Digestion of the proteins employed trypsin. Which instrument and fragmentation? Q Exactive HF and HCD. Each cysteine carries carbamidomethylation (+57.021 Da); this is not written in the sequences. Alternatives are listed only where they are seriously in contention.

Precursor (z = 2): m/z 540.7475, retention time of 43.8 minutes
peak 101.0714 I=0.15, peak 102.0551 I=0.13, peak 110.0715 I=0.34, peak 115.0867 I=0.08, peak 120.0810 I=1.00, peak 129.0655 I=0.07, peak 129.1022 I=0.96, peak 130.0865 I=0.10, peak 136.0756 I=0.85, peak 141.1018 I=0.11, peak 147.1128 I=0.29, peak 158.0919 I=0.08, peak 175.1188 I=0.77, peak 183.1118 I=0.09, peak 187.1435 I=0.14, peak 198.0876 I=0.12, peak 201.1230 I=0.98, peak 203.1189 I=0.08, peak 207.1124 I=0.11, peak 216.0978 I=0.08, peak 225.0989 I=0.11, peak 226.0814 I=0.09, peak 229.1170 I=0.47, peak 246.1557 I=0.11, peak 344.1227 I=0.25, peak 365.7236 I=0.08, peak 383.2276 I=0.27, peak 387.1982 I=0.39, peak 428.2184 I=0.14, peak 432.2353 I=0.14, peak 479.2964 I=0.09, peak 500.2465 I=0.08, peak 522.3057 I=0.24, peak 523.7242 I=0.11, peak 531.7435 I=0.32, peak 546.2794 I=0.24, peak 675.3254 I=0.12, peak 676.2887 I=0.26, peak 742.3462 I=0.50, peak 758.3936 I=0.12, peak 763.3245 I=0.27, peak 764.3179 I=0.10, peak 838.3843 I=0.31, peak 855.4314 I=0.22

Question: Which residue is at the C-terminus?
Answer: Residue: arginine (R).

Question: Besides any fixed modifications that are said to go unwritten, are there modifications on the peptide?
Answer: The answer is no.

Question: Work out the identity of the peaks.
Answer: 175.12 -> y1 +R, 246.16 -> y2 +A, 432.24 -> y3 +W, 546.28 -> y4 +N, 675.33 -> y5 +E, 838.38 -> y6 +Y, 158.09 -> y1-NH3, 225.10 -> b2-H2O, 226.08 -> b2-NH3, 101.07 -> a1, 531.74 -> p-H2O²⁺, 102.06 -> Imm-E, 136.08 -> Imm-Y

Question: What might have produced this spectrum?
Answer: QNYENWAR (0.99)

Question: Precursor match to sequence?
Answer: The mass error is +1.8 ppm, as the calculated m/z is 540.7465.

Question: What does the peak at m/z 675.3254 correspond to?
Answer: m/z 675.3254 = y5; the last 5 residues (ENWAR), charge 1+.